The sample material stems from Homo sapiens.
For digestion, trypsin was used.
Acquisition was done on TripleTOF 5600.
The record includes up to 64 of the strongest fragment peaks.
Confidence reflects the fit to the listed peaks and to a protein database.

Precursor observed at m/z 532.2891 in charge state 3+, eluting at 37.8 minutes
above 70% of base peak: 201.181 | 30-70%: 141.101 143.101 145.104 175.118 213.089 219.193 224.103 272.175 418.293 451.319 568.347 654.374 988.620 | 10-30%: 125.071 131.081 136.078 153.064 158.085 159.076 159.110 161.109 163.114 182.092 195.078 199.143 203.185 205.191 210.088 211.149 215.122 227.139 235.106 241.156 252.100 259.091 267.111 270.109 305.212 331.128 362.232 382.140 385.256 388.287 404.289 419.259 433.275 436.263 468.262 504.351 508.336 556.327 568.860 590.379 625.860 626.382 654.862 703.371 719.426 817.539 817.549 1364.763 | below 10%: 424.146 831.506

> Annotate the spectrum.
451.319 = y(1) +K[+304.2054] | 817.549 = y(4) +PLR | 988.620 = y(6) +GN | 568.347 = y(7)(2+) +F | 625.860 = y(8)(2+) +D | 654.374 = y(9)(2+) +G | 1364.763 = y(10) +G | 213.089 = b(2)-18 | 270.109 = b(3)-18 | 305.212 = tag ion

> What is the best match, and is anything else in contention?
[+42.0106]-STGGDFGNPLRK[+304.2054]
Match probability: 0.99

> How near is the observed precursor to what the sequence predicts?
The mass error is +2.3 ppm, as the calculated m/z is 532.2879.

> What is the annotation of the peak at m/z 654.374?
Assignment for m/z 654.374: y(9)(2+), i.e. the last 9 residues (GDFGNPLRK), charge 2+.

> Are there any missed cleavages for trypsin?
n = 1; after R11.

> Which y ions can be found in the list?
y1, y4, y6, y7, y8, y9 and y10.